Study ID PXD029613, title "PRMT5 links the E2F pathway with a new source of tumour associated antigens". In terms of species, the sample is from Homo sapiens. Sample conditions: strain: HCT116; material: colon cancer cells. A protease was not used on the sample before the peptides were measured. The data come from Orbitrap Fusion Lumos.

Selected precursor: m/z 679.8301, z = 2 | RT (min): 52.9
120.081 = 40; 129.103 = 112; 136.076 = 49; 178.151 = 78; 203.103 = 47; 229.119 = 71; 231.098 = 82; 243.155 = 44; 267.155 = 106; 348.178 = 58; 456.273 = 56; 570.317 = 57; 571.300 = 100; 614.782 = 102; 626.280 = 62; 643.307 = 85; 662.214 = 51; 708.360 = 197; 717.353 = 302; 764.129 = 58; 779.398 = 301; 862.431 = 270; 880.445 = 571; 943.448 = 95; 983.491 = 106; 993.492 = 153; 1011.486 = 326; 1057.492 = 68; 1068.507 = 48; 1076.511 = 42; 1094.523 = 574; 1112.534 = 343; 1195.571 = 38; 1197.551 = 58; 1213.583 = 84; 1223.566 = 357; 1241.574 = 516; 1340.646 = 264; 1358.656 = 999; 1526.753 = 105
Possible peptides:
#1 RLWDHATMTEV	confident, 99%
Elemental formula: C59H91N17O18S
Monoisotopic mass: 1357.6449 Da
Bonds covered: 8 of 10
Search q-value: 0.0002
Source protein: Serine-threonine kinase receptor-associated protein (STRAP, Q9Y3F4)
Species: Homo sapiens
Order not fixed by the main ion series: R1-W3
Marked peaks:
203.103: internal TE-CO
229.119: y2-H2O
231.098: internal TE
348.178: y3
456.273: b3
571.300: b4
708.360: b5
779.398: b6
862.431: b7-H2O
880.445: b7
983.491: a8
1011.486: b8
1094.523: b9-H2O
1112.534: b9
1213.583: a10
1223.566: b10-H2O
1241.574: b10
1358.656: parent